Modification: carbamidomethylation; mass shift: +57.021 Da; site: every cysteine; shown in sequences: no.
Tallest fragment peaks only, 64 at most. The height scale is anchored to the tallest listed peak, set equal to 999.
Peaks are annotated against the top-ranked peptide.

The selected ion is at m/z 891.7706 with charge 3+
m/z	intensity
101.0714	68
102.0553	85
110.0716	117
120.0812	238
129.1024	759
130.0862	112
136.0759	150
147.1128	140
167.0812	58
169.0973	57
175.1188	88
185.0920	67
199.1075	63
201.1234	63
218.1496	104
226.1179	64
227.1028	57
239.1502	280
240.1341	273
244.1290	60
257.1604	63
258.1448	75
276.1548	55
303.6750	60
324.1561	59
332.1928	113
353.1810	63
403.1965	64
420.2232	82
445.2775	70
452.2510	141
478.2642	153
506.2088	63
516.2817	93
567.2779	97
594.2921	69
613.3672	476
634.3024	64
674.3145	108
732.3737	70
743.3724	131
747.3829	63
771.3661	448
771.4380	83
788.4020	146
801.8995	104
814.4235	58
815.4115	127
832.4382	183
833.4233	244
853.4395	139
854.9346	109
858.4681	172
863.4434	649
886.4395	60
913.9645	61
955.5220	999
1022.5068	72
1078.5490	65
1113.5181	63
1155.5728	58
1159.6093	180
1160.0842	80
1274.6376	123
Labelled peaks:
  101.0714 a1
  102.0553 E immonium
  120.0812 b2-H2O++
  129.1024 y1-H2O
  130.0862 y1-NH3
  136.0759 Y immonium
  147.1128 y1
  167.0812 PS-H2O internal
  169.0973 PA internal
  185.0920 PS internal
  199.1075 TP internal
  201.1234 y2-NH3
  218.1496 y2
  227.1028 PE internal
  239.1502 b2-H2O
  240.1341 b2-NH3
  244.1290 KD internal
  257.1604 b2
  258.1448 EK internal
  324.1561 PPE internal
  332.1928 y3
  403.1965 b3-NH3
  420.2232 b3
  445.2775 y4
  452.2510 PPEK internal
  478.2642 y10++
  516.2817 b4-NH3
  567.2779 PPEKD internal
  613.3672 y6
  674.3145 PEKDGF internal
  771.4380 y8
  854.9346 y17-NH3++
  858.4681 y9
  863.4434 y17++
  913.9645 y18++
  955.5220 y10
  1078.5490 y21-H3PO4++
  1159.6093 y12
  1160.0842 y22-H3PO4++
  1274.6376 y13
Proposed sequence: QKYLS(ph)FTPPEKDGFPSGTPALNAK
Estimated confidence: 0.75
Alternative assignments: QKYLSFT(ph)PPEKDGFPSGTPALNAK, 0.25
The site of the modification is ambiguous.
From protein: Serine/threonine-protein kinase PAK 2 (PAK2, Q13177) | Location: 137-160 | Protein's organism: Homo sapiens

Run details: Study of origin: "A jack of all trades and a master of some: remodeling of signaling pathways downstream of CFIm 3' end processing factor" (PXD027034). Organism(s): Homo sapiens. Sample conditions: material: cultured cells (cell line). MS/MS acquired on Q Exactive HF.